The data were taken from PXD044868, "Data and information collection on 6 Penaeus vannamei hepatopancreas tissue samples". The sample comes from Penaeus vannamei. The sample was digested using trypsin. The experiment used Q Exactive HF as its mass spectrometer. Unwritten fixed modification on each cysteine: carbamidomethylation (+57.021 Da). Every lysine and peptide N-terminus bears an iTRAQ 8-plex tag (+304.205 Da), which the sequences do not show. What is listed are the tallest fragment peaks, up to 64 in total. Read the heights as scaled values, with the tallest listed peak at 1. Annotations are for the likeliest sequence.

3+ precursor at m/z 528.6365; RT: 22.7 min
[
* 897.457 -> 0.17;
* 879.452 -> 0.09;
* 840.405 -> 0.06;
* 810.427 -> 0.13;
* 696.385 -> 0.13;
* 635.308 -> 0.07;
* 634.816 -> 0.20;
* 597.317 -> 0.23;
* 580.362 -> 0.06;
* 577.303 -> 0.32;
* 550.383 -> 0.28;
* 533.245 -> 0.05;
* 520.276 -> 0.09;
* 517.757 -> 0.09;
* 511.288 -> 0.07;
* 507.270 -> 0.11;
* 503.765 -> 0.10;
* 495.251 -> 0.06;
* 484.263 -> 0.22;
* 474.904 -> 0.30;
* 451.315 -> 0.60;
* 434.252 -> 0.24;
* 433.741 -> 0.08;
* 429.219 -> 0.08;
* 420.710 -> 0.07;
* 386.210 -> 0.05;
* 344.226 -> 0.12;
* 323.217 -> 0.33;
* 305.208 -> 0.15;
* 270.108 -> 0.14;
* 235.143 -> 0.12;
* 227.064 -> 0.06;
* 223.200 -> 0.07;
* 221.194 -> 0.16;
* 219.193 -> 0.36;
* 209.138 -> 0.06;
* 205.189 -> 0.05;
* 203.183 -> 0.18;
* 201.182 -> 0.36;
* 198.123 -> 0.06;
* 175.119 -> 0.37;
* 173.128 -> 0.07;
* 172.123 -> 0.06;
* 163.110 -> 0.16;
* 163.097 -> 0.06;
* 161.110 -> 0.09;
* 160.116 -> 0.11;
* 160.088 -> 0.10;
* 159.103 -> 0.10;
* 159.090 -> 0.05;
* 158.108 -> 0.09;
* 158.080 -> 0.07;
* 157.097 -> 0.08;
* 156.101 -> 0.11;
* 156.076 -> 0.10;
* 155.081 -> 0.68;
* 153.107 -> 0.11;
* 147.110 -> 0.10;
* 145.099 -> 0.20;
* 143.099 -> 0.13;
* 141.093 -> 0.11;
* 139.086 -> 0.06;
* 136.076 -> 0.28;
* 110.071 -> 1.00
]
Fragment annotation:
451.32 → y1
550.38 → y2
344.23 → y3(2+)
434.25 → b1
597.32 → b2
696.39 → b3
810.43 → b4
897.46 → b5
517.76 → b6(2+)
879.45 → b5-18
110.07 → immonium H
136.08 → immonium Y
305.21 → intact tag
Interpretation: EYVNSHVK 99%
PTMs: only the fixed ones
Molecular formula: C57[13C]14H114N18[15N]2O20
Calculated monoisotopic mass: 1582.8929 Da
Matched intensity: 33%
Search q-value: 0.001
Organism: Penaeus vannamei
Observed mass: 1582.888 Da